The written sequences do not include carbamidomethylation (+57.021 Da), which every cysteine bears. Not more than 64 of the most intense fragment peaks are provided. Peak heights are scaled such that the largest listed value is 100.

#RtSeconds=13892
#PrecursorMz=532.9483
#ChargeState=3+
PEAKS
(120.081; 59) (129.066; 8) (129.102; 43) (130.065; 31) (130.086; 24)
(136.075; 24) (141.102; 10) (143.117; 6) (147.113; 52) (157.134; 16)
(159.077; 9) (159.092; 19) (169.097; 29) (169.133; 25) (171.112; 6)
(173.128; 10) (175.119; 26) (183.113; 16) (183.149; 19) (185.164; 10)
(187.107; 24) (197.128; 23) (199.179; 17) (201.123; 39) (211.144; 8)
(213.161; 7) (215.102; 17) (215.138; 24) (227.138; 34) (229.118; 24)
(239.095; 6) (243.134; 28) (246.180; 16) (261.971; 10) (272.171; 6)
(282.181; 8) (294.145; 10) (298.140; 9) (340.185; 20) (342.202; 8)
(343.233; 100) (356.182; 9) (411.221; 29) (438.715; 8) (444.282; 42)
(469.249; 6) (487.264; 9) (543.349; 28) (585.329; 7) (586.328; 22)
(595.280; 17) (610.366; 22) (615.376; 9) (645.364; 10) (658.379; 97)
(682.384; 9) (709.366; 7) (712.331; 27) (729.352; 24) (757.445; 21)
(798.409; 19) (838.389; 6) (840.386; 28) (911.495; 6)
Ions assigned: y1 +K 147.113, y2 +V 246.180, y3 +P 343.233, y4 +T 444.282, y5 +V 543.349, y6 +D 658.379, y7 +V 757.445, b2 +AP 169.097, b3 +I 282.181, b4 +E 411.221, b6 +WD 712.331, b7 +Q 840.386, y1-H2O 129.102, y1-NH3 130.086, a2 141.102, int. PIE 340.185, Imm-W 159.092
Assignment: APIEWDQVDVTPVK 99%
Mods: none
Calculated monoisotopic mass: 1595.8195 Da
Precursor error: +2.2 ppm
Matched intensity: 44%
Bonds covered: 11 of 13
Protein match: Isocitrate dehydrogenase [NAD] subunit, mitochondrial (TRIADDRAFT_54615, B3RSJ1)
Position in protein: 76-89
Precursor neutral mass: 1595.823 Da
Residues the ladder does not order: A1-P2, W5-D6

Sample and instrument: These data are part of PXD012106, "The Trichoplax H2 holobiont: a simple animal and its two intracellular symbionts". The sample is from Trichoplax sp. H2. Experimental condition: material: whole animals. Digest: trypsin. Instrument: Q Exactive, HCD.